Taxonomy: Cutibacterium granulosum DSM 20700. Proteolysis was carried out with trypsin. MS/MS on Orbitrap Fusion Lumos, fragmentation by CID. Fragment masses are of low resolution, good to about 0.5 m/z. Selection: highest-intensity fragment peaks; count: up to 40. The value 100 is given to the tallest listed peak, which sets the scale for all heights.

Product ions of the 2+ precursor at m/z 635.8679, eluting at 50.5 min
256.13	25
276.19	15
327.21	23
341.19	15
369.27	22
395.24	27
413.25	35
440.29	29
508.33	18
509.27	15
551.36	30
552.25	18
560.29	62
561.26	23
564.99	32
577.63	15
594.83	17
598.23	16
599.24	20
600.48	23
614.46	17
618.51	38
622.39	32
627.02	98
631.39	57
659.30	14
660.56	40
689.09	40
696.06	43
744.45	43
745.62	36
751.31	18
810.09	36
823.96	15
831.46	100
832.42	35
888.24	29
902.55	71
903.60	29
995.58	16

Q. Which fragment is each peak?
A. 831.46 y7, 627.02 precursor-H2O++, 902.55 y8, 560.29 y4, 631.39 y5, 744.45 y6, 413.25 y3, 832.42 y7 iso1, 622.39 b7-H2O, 564.99 y10++, 440.29 b5, 903.60 y8 iso1, 395.24 y3-H2O, 256.13 b3, 561.26 y4 iso1, 600.48 y11++, 369.27 b4, 508.33 y9++, 995.58 b10, 276.19 y2, 341.19 a4

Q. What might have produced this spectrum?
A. AALLASLAFHTR
Chance of being right: 99%